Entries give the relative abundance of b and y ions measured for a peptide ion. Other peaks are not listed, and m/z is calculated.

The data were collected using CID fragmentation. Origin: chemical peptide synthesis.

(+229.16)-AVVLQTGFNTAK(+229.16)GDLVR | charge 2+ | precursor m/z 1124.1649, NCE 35
387.2714 34 y3
400.2757 39 b2
499.3441 61 b3
502.2984 6 y4
544.8349 2 y8(2+)
559.3198 14 y5
601.8564 1 y9(2+)
612.4282 40 b4
703.9013 7 y11(2+)
740.4868 48 b5
754.4252 5 y12(2+)
818.4544 10 y13(2+)
841.5345 28 b6
845.0086 5 b12(2+)
873.5193 2 b13(2+)
874.9965 14 y14(2+)
898.5559 19 b7
916.5778 16 y6
924.5306 10 y15(2+)
931.0328 15 b14(2+)
974.0649 29 y16(2+)
987.6149 37 y7
1037.1090 27 b16(2+)
1045.6244 84 b8
1088.6625 38 y8
1159.6672 17 b9
1202.7054 31 y9
1260.7150 9 b10
1331.7521 8 b11
1349.7739 18 y10
1406.7953 85 y11
1507.8430 82 y12
1635.9016 45 y13
1689.0100 23 b12
1746.0314 8 b13
1748.9856 60 y14
1848.0541 43 y15
1861.0583 100 b14
1947.1224 17 y16
1974.1425 10 b15

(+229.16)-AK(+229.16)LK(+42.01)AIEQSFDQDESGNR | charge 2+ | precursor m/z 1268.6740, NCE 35
433.2154 24 y4
562.2579 70 y5
641.7684 2 y11(2+)
658.4652 40 b2
677.2849 8 y6
735.4583 4 b9(2+)
771.5493 35 b3
798.3502 2 y14(2+)
805.3435 94 y7
808.9924 2 b10(2+)
866.5059 14 b11(2+)
920.3704 14 y8
930.5352 4 b12(2+)
939.9451 3 y16(2+)
941.6548 63 b4
988.0486 7 b13(2+)
1012.6919 62 b5
1052.5699 2 b14(2+)
1067.4388 11 y9
1096.0859 2 b15(2+)
1118.5740 28 y17(2+)
1124.5967 5 b16(2+)
1125.7760 57 b6
1154.4708 30 y10
1181.6182 24 b17(2+)
1254.8186 27 b7
1282.5294 9 y11
1382.8772 27 b8
1411.5720 26 y12
1469.9092 9 b9
1524.6561 20 y13
1595.6932 29 y14
1616.9775 6 b10
1732.0045 100 b11
1765.7987 17 y15
1860.0631 5 b12
1878.8828 14 y16
1975.0901 38 b13

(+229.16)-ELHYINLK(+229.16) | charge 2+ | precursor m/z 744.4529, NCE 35
359.2128 62 b1
376.2757 41 y1
386.7132 3 b4(2+)
443.2552 2 b5(2+)
472.2969 61 b2
489.3598 23 y2
500.2767 5 b6(2+)
508.8082 7 y6(2+)
556.8187 2 b7(2+)
565.3502 9 y7(2+)
603.4027 77 y3
609.3558 82 b3
716.4868 89 y4
772.4191 59 b4
879.5501 100 y5
885.5032 40 b5
999.5461 29 b6
1016.6090 79 y6
1112.6301 24 b7
1129.6931 39 y7